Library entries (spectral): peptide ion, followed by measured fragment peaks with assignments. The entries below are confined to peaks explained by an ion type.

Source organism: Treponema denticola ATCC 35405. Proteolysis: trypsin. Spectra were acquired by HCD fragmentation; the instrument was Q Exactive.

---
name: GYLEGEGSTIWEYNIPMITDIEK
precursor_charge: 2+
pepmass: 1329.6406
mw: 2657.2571
mzs: [946.492, 558.260, 605.316, 136.076, 229.100, 342.185, 243.133, 221.092, 504.268, 193.097, 671.348, 334.177, 129.102, 389.240, 258.145, 718.403, 187.072, 147.113, 159.092, 276.155, 1336.683, 244.093, 330.167, 1651.810, 316.128, 1059.578, 215.139, 300.155, 443.234, 407.155, 201.105, 928.480, 278.114]
intensities: [100, 46, 30, 23, 23, 20, 19, 18, 15, 14, 13, 13, 13, 12, 12, 12, 12, 11, 10, 10, 10, 10, 10, 9, 9, 9, 9, 8, 8, 8, 8, 8, 8]
assignment: ["y8+", "int PMITD", "y5+", "imm Y", "int PM", "int IPM", "int LE", "b2+", "y4+", "a2+", "int PMITDI", "b3+", "y1-H2O+", "y3+", "y2-H2O+", "y6+", "int EG", "y1+", "imm W", "y2+", "y11+", "int GEG", "int ITD", "y13+", "int WE", "y9+", "int TI", "int LEG", "int PMIT", "int EYN", "int PM-CO", "y8-H2O+", "int YN"]
Estimated confidence: near certain

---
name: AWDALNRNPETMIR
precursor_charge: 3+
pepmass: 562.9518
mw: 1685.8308
mzs: [715.365, 657.852, 175.119, 230.129, 217.137, 746.386, 159.092, 258.124, 520.293, 622.333, 245.132, 860.430, 649.339, 373.152, 706.854, 565.790, 187.072, 233.095, 302.114, 158.094]
intensities: [100, 85, 77, 69, 50, 48, 47, 39, 37, 24, 24, 21, 19, 17, 16, 16, 14, 14, 13, 13]
assignment: ["y12++", "y11++", "y1+", "a2+", "int MI-CO", "y6+", "imm W", "b2+", "y4+", "y10++", "int MI", "y7+", "y5+", "b3+", "y12-NH3++", "y9++", "int DA", "int TM", "int WD", "y1-NH3+"]
Estimated confidence: near certain